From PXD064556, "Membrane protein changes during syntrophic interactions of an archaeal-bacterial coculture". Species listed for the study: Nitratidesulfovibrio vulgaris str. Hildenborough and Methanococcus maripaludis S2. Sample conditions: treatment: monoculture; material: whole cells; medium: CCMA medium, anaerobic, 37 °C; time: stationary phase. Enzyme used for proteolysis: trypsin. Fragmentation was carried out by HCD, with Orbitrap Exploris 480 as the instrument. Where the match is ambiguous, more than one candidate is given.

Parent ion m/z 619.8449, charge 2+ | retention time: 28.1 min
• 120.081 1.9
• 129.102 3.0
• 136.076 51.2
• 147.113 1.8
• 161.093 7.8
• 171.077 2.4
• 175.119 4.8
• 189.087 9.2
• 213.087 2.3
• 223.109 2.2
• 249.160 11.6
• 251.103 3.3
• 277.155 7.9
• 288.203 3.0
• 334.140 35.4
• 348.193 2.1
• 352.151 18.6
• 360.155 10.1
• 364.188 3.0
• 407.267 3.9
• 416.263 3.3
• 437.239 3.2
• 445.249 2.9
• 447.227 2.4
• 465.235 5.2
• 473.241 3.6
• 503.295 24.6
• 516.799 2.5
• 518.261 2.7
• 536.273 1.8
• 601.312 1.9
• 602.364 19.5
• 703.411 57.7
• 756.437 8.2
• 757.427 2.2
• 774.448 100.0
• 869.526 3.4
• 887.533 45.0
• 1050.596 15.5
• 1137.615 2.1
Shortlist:
#1 TSYLATVSQLR 99%
Chemical formula: C54H91N15O18
Monoisotopic mass: 1237.6667 Da
Explained intensity: 93%
Organism: Methanococcus maripaludis
Neutral mass: 1237.675 Da
Order not shown by the fragments: T1-S2
What each peak is:
• 120.081 1.9 "?"
• 129.102 3.0 "?"
• 136.076 51.2 "Y immonium"
• 147.113 1.8 "?"
• 161.093 7.8 "a_2"
• 171.077 2.4 "b_2-18"
• 175.119 4.8 "y_1"
• 189.087 9.2 "b_2"
• 213.087 2.3 "?"
• 223.109 2.2 "int. SY-28"
• 249.160 11.6 "int. YL-28"
• 251.103 3.3 "int. SY"
• 277.155 7.9 "int. YL"
• 288.203 3.0 "y_2"
• 334.140 35.4 "b_3-18"
• 348.193 2.1 "int. YLA"
• 352.151 18.6 "b_3"
• 360.155 10.1 "?"
• 364.188 3.0 "int. SYL"
• 407.267 3.9 "?"
• 416.263 3.3 "y_3"
• 437.239 3.2 "a_4"
• 445.249 2.9 "?"
• 447.227 2.4 "b_4-18"
• 465.235 5.2 "b_4"
• 473.241 3.6 "?"
• 503.295 24.6 "y_4"
• 516.799 2.5 "y_9-18^2+"
• 518.261 2.7 "b_5-18"
• 536.273 1.8 "b_5"
• 601.312 1.9 "?"
• 602.364 19.5 "y_5"
• 703.411 57.7 "y_6"
• 756.437 8.2 "y_7-18"
• 757.427 2.2 "y_7-17"
• 774.448 100.0 "y_7"
• 869.526 3.4 "y_8-18"
• 887.533 45.0 "y_8"
• 1050.596 15.5 "y_9"
• 1137.615 2.1 "?"